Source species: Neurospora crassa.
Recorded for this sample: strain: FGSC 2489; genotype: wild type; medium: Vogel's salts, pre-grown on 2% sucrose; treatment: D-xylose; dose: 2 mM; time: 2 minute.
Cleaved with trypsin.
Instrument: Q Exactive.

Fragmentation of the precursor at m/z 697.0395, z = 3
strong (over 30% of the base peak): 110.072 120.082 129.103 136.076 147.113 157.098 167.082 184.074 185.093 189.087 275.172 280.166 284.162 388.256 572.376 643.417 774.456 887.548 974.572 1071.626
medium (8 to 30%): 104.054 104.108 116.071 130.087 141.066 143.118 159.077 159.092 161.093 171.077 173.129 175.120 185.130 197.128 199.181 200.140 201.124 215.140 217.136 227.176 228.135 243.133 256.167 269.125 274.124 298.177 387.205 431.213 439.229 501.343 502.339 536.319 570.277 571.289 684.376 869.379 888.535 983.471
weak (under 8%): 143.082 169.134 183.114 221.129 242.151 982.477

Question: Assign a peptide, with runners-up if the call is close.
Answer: STIEMGAGTGLPSLMAALLGAK
Estimated probability: 99%

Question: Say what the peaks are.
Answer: 1071.626: y11, 774.456: y8, 643.417: y7, 275.172: y3, 185.093: int PS, 388.256: y4, 974.572: y10, 129.103: y1-18, 572.376: y6, 284.162: b3-18, 157.098: int PS-28, 167.082: int PS-18, 280.166: int LPS-18, 887.548: y9, 147.113: y1, 189.087: b2, 243.133: int IE, 571.289: int PSLMAA, 501.343: y5, 197.128: int TI-18, 104.054: immonium M, 298.177: int LPS, 215.140: int TI, 536.319: y11(2+), 431.213: b4, 130.087: y1-17, 256.167: int AAL, 159.077: int GT, 200.140: y2-18, 387.205: int LMAA, 274.124: int MAA, 201.124: y2-17, 161.093: a2, 171.077: b2-18, 141.066: int GT-18, 185.130: int AL, 227.176: int LL, 199.181: int LL-28, 242.151: int LGA, 143.082: int AA

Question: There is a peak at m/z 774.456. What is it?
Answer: The peak at m/z 774.456 is y8: the last 8 residues (MAALLGAK), charge 1+.